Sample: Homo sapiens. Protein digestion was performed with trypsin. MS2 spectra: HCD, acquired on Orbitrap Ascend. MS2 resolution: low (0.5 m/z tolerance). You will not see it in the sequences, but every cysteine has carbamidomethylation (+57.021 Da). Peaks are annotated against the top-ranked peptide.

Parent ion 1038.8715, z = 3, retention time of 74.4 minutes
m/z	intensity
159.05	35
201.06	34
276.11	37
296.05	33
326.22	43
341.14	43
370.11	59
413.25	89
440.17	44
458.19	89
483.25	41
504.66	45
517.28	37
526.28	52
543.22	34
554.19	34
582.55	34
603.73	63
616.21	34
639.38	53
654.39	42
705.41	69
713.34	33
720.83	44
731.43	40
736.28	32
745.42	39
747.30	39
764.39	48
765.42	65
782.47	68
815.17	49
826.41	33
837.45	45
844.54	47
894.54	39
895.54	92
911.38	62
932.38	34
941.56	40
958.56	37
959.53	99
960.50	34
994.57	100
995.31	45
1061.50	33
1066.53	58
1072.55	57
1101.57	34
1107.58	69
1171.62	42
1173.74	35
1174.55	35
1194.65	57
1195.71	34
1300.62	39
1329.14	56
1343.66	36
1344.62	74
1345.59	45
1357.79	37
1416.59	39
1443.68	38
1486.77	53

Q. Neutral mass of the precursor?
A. Using (m/z − 1.00728) × 3, the mass is 3113.593 Da.

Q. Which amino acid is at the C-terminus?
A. K = lysine.

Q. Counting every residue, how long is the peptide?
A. A total of 29 residues.

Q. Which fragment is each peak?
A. y9 at 994.57 | y8 at 895.54 | b5 at 458.19 | y4 at 413.25 | y10 at 1107.58 | y7 at 782.47 | b15 2+ at 765.42 | y11 at 1194.65 | y24 2+ at 1329.14 | y13 at 1486.77 | y5 at 526.28 | b16 2+ at 815.17 | b9 at 837.45 | b5-H2O at 440.17 | y3 at 326.22 | y6 at 654.39 | b14 at 1416.59 | y12 at 1357.79 | b11 or b21-H2O 2+ at 1101.57 | y11 13C at 1195.71 | b20 2+ at 1061.50

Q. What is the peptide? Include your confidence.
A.
* VGETAPPNAYTVTDLVEYSIVIQQLSNGK(+8.01) (0.99)

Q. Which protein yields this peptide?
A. Dolichyl-diphosphooligosaccharide--protein glycosyltransferase 48 kDa subunit (DDOST, P39656), residues 316 to 344.

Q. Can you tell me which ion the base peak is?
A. m/z 994.57 represents y9, namely the last 9 residues (VIQQLSNGK), charge 1+.